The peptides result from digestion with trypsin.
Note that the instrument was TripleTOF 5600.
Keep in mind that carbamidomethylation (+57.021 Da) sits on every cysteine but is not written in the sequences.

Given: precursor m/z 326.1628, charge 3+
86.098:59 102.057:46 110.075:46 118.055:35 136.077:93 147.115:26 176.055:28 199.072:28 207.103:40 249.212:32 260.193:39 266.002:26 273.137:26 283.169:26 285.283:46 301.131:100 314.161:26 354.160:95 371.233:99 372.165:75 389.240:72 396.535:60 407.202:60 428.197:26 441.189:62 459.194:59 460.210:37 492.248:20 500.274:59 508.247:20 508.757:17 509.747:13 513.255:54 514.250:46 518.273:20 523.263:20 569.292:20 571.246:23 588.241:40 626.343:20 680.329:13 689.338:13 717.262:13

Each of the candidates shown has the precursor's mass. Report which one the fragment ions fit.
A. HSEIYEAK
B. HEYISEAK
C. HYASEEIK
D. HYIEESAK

Final answer: C, HYASEEIK. b and y ions matched in the spectrum: 1 for A, 1 for B, 8 for C and 2 for D.

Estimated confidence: highly likely, 95%
Peaks accounted for:
86.098 immonium L/I
136.077 immonium Y
147.115 y1
260.193 y2
273.137 a2
301.131 b2
354.160 b3-H2O
371.233 y3-H2O
372.165 b3
389.240 y3
441.189 b4-H2O
459.194 b4
500.274 y4-H2O
518.273 y4
588.241 b5